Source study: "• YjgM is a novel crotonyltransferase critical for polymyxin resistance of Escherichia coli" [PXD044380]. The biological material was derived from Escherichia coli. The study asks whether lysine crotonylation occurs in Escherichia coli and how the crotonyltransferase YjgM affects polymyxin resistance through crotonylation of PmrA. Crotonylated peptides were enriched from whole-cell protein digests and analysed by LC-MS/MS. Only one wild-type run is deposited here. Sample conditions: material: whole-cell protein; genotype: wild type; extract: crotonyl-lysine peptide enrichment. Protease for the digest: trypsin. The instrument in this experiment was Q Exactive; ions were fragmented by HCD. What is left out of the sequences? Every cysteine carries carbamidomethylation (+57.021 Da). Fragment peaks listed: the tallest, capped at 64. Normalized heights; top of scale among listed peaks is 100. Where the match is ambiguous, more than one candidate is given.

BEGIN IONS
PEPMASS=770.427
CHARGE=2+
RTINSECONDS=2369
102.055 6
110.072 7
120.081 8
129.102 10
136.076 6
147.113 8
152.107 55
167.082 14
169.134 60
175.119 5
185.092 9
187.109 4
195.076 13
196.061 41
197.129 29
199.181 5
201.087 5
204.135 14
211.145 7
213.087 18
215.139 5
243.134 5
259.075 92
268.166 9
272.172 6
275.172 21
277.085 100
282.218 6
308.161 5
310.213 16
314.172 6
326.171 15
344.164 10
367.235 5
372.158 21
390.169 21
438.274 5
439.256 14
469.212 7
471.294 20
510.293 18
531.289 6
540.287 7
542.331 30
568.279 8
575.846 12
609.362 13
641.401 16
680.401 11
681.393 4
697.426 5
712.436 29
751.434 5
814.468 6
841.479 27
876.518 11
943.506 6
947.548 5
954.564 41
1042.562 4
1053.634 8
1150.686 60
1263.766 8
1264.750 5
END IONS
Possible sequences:
1. EM[Oxidation]LPVLEAVAK[Crotonyl]AGK (prob. 90%)
Mods: oxidation on M2 and crotonylation on K11 | Chemical formula: C69H118N16O21S | Explained intensity: 75% | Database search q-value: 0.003 | Source protein: Chaperonin GroEL (groEL, P0A6F7) | Position in protein: 232-245 | Observed mass: 1538.839 Da | Order not fixed by the main ion series: E1-M2
Fragment matches:
b2	277.085
b2-H2O	259.075
internal PV-CO	169.134
y11	1150.686
y9	954.564
y5	542.331
internal PV	197.129
y7	712.436
y8	841.479
b3-H2O	372.158
y3	275.172
b3	390.169
y4	471.294
b2-CH4SO	213.087
internal PVLEA	510.293
internal LPV	310.213
y6	641.401
b3-CH4SO	326.171
y2	204.135
internal PVLE	439.256
internal PVLEAV	609.362
y11²⁺	575.846
y1-H2O	129.102
internal AK[Crotonyl]	268.166
b5-H2O	568.279
y1	147.113
y12	1263.766
y10	1053.634
internal LP	211.145
b4-H2O	469.212
a1	102.055
internal LEA	314.172
internal AVAK[Crotonyl]	438.274
internal LE-CO	215.139
internal LE	243.134
internal VAK[Crotonyl]	367.235
internal EA	201.087
y2-NH3	187.109